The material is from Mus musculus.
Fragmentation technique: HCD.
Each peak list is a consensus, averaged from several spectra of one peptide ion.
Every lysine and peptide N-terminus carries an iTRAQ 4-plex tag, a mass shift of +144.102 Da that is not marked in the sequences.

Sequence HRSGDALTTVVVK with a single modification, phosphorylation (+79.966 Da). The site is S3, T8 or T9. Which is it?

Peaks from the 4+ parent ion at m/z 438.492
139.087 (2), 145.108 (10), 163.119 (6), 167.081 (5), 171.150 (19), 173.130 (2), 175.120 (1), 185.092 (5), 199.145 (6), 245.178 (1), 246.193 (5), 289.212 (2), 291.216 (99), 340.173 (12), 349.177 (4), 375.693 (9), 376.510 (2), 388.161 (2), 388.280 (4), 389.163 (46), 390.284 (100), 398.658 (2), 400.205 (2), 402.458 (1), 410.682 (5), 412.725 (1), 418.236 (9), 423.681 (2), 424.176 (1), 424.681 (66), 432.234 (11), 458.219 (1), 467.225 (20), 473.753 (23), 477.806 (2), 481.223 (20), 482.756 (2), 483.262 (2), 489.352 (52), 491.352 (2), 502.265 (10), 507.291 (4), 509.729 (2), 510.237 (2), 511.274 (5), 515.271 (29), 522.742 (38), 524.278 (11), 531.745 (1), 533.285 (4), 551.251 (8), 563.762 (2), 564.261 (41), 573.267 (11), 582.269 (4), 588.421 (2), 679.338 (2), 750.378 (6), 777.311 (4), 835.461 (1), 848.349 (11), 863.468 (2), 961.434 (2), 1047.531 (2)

Modification site S3, peptide HRS[Phospho]GDALTTVVVK. Take b5(2+) at 389.163, b6(2+) at 424.681 and b7(2+) at 481.223: this evidence fits S3 and not T8. The signal assigned to b5(2+) at 389.163, b6(2+) at 424.681 and b7(2+) at 481.223 is compatible with S3 and not with T9.

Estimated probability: 99%
Peak assignments:
291.216,y1
390.284,y2
489.352,y3
245.178,y3(2+)
588.421,y4
777.311,b5
389.163,b5(2+)
848.349,b6
424.681,b6(2+)
961.434,b7
481.223,b7(2+)
531.745,b8(2+)
582.269,b9(2+)
507.291,b3-H3PO4
679.338,b5-H3PO4
340.173,b5-H3PO4(2+)
750.378,b6-H3PO4
375.693,b6-H3PO4(2+)
863.468,b7-H3PO4
432.234,b7-H3PO4(2+)
482.756,b8-H3PO4(2+)
522.742,b8-H2O(2+)
533.285,b9-H3PO4(2+)
573.267,b9-H2O(2+)
171.150,internal VV-CO
199.145,internal VV
145.108,cleaved tag
483.262,b8-H3PO4(2+) 13C